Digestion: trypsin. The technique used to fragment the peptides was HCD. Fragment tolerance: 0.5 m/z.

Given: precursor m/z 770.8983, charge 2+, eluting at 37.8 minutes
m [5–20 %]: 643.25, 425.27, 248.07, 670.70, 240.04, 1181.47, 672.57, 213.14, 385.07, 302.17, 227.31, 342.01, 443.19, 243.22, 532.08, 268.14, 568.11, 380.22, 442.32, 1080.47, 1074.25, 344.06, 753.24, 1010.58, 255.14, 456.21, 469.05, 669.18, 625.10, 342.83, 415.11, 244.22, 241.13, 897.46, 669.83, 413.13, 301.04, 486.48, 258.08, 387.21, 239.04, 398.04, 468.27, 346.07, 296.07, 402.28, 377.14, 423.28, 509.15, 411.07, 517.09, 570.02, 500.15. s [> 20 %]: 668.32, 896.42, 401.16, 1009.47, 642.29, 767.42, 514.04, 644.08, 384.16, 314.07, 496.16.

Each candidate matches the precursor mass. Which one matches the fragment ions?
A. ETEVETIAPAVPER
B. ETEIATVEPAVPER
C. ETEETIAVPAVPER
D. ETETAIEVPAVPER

Chosen: D (ETETAIEVPAVPER). A count of matched b and y ions gives 4 for A, 5 for B, 6 for C and 10 for D.

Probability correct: 99%
Ion assignments: 342.01 -> b3-H2O; 384.16 -> y3-NH3 or y7^2; 401.16 -> y3; 402.28 -> y3 M+1; 443.19 -> b4-H2O; 500.15 -> y4; 532.08 -> b5; 668.32 -> y6; 669.18 -> y6 M+1; 767.42 -> y7; 896.42 -> y8; 897.46 -> y8 M+1; 1009.47 -> y9; 1010.58 -> y9 M+1; 1080.47 -> y10; 1181.47 -> y11